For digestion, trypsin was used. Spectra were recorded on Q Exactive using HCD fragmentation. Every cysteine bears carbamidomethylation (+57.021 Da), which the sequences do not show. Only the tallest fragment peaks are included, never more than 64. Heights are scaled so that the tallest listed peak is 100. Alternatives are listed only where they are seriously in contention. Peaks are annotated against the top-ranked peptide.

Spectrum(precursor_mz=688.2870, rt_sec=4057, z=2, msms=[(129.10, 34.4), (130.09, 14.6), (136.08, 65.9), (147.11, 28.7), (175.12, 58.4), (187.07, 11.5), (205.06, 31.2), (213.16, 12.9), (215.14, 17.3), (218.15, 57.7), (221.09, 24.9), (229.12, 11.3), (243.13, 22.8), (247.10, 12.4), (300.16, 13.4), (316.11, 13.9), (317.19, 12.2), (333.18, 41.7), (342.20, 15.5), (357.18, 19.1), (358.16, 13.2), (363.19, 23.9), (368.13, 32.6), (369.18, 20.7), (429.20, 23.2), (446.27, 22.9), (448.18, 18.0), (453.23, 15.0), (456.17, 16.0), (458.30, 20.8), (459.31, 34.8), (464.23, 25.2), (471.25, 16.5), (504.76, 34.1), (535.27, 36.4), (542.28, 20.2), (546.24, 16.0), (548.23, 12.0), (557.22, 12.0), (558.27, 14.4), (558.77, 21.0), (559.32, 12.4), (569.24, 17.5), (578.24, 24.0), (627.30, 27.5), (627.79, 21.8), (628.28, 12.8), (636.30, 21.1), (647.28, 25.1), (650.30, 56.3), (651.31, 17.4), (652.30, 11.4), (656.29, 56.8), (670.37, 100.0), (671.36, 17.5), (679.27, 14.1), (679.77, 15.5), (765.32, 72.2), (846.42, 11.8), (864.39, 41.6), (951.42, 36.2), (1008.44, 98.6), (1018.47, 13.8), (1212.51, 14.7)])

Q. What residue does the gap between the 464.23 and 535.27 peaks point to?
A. Gap 71.04: alanine (A), residue mass 71.04.

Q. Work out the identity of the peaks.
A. 147.11 y1 +K, 363.19 y3 +SE, 464.23 y4 +T, 535.27 y5 +A, 650.30 y6 +N[+0.9840], 765.32 y7 +D, 864.39 y8 +V, 951.42 y9 +S, 1008.44 y10 +G, 578.24 y11²⁺ +M[+15.9949], 1212.51 y12 +G, 221.09 b2 +YG, 368.13 b3 +M[+15.9949], 129.10 y1-H2O, 130.09 y1-NH3, 546.24 y11-CH4SO²⁺, 569.24 y11-H2O²⁺, 448.18 b5-CH4SO, 656.29 precursor-CH4SO²⁺, 679.27 precursor-H2O²⁺, 679.77 precursor-NH3²⁺, 136.08 immonium Y

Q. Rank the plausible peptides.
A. YGM[+15.9949]GSVDN[+0.9840]ATSEK
Confidence: almost certain, 99%

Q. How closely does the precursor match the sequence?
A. m/z calculated: 688.2877. Resulting error: -1.1 ppm.